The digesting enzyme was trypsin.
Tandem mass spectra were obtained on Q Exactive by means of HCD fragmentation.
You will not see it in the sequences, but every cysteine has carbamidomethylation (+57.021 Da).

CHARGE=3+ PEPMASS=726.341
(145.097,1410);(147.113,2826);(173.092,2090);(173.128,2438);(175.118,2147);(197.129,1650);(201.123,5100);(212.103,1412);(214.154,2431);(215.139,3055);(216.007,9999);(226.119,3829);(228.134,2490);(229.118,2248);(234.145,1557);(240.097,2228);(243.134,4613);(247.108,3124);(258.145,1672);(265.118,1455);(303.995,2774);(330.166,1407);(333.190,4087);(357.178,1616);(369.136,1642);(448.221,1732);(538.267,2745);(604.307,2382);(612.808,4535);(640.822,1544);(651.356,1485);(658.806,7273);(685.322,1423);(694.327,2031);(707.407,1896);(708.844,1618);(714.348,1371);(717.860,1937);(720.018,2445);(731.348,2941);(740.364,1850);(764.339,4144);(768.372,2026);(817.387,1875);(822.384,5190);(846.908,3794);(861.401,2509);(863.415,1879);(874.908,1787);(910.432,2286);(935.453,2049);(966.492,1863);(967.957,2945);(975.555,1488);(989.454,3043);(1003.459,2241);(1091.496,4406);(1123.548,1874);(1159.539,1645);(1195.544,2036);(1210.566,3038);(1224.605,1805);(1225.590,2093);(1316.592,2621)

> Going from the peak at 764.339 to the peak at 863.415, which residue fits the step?
With a residue mass of 99.068, valine (V) matches the gap of 99.076.

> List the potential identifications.
1) LNEASFQAPQGGNVCGVDWK | 99%

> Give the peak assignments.
  147.113 y1
  228.134 b2
  333.190 y2
  357.178 b3
  448.221 y3
  604.307 y5
  658.806 y12^2
  685.322 y13-H2O^2
  694.327 y13^2
  764.339 y6
  861.401 b8
  863.415 y7
  1091.496 y10
  1316.592 y12

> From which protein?
Synaptophysin like 1 (SYPL1, A0A3S5ZPC1), residues 124 to 143.

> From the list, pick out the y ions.
y1, y2, y3, y5, y6, y7, y10, y12 and y13.

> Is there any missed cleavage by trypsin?
No missed cleavages.

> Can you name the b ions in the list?
b2, b3 and b8.